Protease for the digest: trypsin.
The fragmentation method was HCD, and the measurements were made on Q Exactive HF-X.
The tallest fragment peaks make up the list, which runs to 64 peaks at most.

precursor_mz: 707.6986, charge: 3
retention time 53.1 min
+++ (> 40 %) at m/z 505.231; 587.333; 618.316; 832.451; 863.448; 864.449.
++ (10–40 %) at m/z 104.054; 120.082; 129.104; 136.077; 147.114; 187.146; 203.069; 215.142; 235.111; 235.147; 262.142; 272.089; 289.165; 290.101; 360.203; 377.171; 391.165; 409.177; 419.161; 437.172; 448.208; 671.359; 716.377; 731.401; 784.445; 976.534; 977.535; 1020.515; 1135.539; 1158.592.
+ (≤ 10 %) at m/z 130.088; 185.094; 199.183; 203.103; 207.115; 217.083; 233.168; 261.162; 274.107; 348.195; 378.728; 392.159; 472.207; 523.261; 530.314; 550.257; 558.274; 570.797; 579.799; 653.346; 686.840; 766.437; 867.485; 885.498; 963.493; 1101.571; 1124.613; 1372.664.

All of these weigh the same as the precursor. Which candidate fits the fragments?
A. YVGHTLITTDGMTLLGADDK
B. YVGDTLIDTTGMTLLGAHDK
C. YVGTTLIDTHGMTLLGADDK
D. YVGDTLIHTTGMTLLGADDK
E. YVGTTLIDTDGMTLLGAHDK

A - YVGHTLITTDGMTLLGADDK.

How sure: 0.99
What each peak is: y1 at 147.114, y2 at 262.142, y3 at 377.171, y4 at 448.208, y5 at 505.231, y6 at 618.316, y7 at 731.401, y8 at 832.451, y9 at 963.493, y10 at 1020.515, y11 at 1135.539, b5 at 558.274, b6 at 671.359, b7 at 784.445, b8 at 885.498, b10 at 1101.571, b11 at 1158.592, b11++ at 579.799, y1-H2O at 129.104, y1-NH3 at 130.088, b6-H2O at 653.346, b7-H2O at 766.437, b8-H2O at 867.485, b11-H2O++ at 570.797, b13-H2O at 1372.664, b13-H2O++ at 686.840, a2 at 235.147, internal TT-H2O at 185.094, internal TL-CO at 187.146, internal TT at 203.103, internal TL at 215.142, internal TD at 217.083, internal TDG at 274.107, immonium M at 104.054, immonium Y at 136.077
Further peaks fit a co-eluting peptide: SDSFIFEGGLAGGR/2 at m/z 706.85, with b2 at 203.069, y3 at 289.165, b3 at 290.101, y4 at 360.203, b4 at 437.172, y6 at 530.314, b5 at 550.257, y7 at 587.333, y8 at 716.377, y9 at 863.448, y10 at 976.534